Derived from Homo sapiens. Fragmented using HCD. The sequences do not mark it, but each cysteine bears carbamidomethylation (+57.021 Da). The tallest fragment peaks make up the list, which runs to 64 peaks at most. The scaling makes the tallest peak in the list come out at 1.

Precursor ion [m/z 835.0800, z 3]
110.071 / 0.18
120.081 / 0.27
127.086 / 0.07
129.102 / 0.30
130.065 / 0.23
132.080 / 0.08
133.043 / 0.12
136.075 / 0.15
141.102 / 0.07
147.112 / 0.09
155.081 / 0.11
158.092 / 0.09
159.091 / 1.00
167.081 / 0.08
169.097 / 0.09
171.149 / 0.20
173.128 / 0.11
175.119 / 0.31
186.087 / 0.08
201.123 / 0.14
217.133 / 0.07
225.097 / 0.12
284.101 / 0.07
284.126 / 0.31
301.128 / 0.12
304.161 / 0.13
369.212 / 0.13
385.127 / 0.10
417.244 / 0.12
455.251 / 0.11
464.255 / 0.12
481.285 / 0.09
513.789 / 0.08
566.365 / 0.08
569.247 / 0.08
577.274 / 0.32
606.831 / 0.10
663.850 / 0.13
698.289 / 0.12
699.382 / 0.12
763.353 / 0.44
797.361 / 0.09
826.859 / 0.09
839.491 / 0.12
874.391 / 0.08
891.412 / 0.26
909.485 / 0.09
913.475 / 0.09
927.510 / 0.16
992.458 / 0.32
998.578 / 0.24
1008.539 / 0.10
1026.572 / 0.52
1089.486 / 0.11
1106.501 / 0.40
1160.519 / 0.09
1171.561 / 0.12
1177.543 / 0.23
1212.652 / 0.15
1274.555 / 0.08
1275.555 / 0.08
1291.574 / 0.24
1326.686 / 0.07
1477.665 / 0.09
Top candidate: LPNRPFTTVWNANTQWCLER [99%]
Formula: C112H167N33O31S
Intensity explained: 67%
Cleavages seen: 13 of 19
Species: Homo sapiens
Observed mass: 2502.218 Da
Annotation: imm(W) 159.091 | b9 1026.572 | y5 763.353 | y8 1106.501 | y7 992.458 | y4 577.274 | y1 175.119 | imm(F) 120.081 | y6 891.412 | a9 998.578 | y10 1291.574 | y9 1177.543 | b8 927.510 | b10 1212.652 | int TV 201.123 | b11++ 663.850 | y2 304.161 | int WN 301.128 | y3 417.244 | imm(C(cam)) 133.043 | b8++ 464.255 | b8-H2O++ 455.251 | y8-NH3 1089.486 | int TV-CO 173.128 | b10++ 606.831 | b4 481.285 | y1-NH3 158.092 | y11 1477.665 | y9-NH3 1160.519 | b8-H2O 909.485 | y10-NH3 13C 1275.555 | y10-NH3 1274.555 | b9++ 513.789 | int NA 186.087 | y6-NH3 874.391 | b11 1326.686